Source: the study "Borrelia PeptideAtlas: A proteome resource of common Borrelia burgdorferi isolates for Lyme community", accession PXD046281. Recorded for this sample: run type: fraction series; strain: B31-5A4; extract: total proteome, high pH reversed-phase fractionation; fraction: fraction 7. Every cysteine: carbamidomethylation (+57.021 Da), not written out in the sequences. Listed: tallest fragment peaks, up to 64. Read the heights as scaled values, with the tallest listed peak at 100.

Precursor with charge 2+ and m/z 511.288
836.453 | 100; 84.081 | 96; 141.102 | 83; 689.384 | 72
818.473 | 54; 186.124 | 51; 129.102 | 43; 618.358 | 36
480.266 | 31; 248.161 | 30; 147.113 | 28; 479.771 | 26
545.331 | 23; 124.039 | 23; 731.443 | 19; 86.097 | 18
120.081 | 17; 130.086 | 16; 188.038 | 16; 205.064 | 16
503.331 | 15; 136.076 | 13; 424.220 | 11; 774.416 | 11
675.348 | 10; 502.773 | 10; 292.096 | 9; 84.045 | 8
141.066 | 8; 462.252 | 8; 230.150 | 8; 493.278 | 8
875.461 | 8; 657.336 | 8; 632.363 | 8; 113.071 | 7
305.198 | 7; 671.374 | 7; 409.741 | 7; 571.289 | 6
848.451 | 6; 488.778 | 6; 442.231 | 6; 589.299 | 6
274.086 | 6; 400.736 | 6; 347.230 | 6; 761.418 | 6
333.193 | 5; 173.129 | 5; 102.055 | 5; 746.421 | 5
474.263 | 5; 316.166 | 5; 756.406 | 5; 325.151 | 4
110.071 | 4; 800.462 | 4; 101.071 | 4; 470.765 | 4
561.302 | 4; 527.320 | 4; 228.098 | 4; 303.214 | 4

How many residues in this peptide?
9 amino acid residues.

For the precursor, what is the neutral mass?
First m/z − 1.00728, then × 2: 1020.561 Da.

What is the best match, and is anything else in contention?
KFGN[+0.9840]ASRIK (probable)

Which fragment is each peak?
m/z 147.113: y1
m/z 503.331: y4
m/z 689.384: y6
m/z 746.421: y7
m/z 333.193: b3
m/z 875.461: b8
m/z 129.102: y1-H2O
m/z 130.086: y1-NH3
m/z 671.374: y6-H2O
m/z 316.166: b3-NH3
m/z 305.198: a3
m/z 502.773: precursor-NH3²⁺
m/z 84.081: K-NH3 immonium
m/z 86.097: L/I immonium
m/z 120.081: F immonium

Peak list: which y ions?
y1, y4, y6 and y7.